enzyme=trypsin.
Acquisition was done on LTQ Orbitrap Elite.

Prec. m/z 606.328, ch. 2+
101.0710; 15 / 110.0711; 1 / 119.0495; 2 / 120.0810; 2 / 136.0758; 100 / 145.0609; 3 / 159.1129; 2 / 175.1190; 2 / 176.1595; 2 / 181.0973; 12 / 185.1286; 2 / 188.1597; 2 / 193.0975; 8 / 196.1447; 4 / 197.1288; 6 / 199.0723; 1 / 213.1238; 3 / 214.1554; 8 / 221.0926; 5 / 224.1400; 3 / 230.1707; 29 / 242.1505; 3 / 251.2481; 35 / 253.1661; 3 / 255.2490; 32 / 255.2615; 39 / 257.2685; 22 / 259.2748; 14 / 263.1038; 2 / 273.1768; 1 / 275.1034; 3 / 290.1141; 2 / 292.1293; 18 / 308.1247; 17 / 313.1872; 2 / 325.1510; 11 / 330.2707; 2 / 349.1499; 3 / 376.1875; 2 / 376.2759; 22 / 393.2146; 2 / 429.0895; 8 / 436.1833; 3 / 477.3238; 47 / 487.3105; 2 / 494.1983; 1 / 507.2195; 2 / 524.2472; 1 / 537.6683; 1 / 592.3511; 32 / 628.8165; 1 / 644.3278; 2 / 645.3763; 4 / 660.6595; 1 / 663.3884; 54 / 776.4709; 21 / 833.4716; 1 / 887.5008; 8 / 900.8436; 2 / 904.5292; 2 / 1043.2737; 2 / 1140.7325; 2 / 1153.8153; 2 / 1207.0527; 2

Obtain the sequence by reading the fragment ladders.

For the precursor at m/z 606.328 in charge state 2+, the neutral mass is 1210.641 Da.

The y series goes from the C-terminus, and its starting value is water plus a proton (19.018):
y1 376.2759: +357.2581 = K(+229.16)
y2 477.3238: +101.0479 = T
y3 592.3511: +115.0273 = D
y4 663.3884: +71.0373 = A
y5 776.4709: +113.0825 = L/I
y6 904.5292: +128.0583 = Q
Step from the last y ion to MH+: 307.12 = a stretch of undetermined residues

Reading the b ions from the N-terminus, with a proton (1.007) as the start:
b2 145.0609: +144.0536 = a gap (could be G + S, in either order)
b3 308.1247: +163.0638 = Y
b4 436.1833: +128.0586 = Q

Sequence with mass gaps: [144.0536 Da]YQLADTK[TMT6plex]. Read L as L or I.

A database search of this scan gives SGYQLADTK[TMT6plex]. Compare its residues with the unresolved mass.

SG weighs 144.053, for the gap of 144.0536.
Total: 1210.640 Da calculated, 1210.641 Da from the precursor.

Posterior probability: 0.99
Fragment assignments: [(101.07, "immonium Q"), (136.08, "immonium Y"), (145.06, "b2"), (185.13, "internal LA"), (193.10, "internal GY-CO"), (214.16, "internal QL-CO"), (221.09, "internal GY"), (230.17, "whole tag"), (242.15, "internal QL"), (290.11, "b3-H2O"), (292.13, "internal YQ"), (308.12, "b3"), (313.19, "internal QLA"), (349.15, "internal GYQ"), (376.28, "y1"), (436.18, "b4"), (477.32, "y2"), (592.35, "y3"), (645.38, "y4-H2O"), (663.39, "y4"), (776.47, "y5"), (887.50, "y6-NH3"), (904.53, "y6")]